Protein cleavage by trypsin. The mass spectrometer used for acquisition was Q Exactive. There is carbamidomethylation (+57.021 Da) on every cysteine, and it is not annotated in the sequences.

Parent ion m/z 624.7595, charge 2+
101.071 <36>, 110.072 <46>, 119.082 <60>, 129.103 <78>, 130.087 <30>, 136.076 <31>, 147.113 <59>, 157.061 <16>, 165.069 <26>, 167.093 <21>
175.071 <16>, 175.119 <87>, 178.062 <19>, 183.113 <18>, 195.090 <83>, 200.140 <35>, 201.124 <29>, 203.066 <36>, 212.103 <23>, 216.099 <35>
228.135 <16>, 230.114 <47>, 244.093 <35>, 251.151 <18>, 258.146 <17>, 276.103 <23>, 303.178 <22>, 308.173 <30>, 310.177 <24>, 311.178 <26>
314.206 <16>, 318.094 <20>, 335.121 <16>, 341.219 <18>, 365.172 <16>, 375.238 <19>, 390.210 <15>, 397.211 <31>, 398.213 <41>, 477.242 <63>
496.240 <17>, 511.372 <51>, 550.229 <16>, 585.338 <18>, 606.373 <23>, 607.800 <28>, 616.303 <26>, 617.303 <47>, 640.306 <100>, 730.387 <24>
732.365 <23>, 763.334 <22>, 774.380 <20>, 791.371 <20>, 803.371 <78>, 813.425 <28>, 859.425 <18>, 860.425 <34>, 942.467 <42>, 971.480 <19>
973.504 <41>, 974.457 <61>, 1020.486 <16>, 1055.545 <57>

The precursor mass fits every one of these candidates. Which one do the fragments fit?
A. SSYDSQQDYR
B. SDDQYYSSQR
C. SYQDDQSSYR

B, i.e. SDDQYYSSQR. How many b and y ions match? 2 for A, 8 for B and 2 for C.

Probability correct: 99%
Fragment matches: y1 (175.119), y2 (303.178), y3 (390.210), y4 (477.242), y5 (640.306), y6 (803.371), b2 (203.066), b3 (318.094), a2 (175.071), immonium Q (101.071), immonium Y (136.076)
Likely interfering peptide: GHLENNPALER, charge 2, m/z 625.32; its peaks: b2 (195.090), b3 (308.173), y5 (585.338), y7 (813.425), y8 (942.467), y9 (1055.545)